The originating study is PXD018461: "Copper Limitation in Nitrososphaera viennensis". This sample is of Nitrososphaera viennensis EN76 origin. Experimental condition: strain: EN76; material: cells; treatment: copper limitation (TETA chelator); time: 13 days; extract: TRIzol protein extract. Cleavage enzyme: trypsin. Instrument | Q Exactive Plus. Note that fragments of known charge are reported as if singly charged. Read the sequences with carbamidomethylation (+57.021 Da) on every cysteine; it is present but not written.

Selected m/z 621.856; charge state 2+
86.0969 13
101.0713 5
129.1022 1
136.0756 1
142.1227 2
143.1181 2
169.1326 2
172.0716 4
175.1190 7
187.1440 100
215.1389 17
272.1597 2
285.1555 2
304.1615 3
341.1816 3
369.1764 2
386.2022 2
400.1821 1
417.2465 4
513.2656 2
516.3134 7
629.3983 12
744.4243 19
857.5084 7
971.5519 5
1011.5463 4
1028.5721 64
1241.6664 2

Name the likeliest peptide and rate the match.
{"TIGNLDIVIER": "99%"}

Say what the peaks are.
{"imm(L/I)": 86.0969, "int. GN": 172.0716, "y1": 175.1190, "a2": 187.1440, "b2": 215.1389, "b3": 272.1597, "int. IGN": 285.1555, "y2": 304.1615, "b4-NH3": 369.1764, "b4": 386.2022, "int. GNLD": 400.1821, "y3": 417.2465, "y4": 516.3134, "y5": 629.3983, "y6": 744.4243, "y7": 857.5084, "y8": 971.5519, "y9-NH3": 1011.5463, "y9": 1028.5721}

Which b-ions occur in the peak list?
b2, b3 and b4.

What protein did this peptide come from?
Pyridoxal 5'-phosphate synthase subunit PdxT (pdxT, A0A060HQ20), residues 112 to 122.

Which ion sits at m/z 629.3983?
The annotation at m/z 629.3983 is y5, which stands for the last 5 residues (IVIER), charge 1+.

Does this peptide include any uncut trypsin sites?
Count: 0.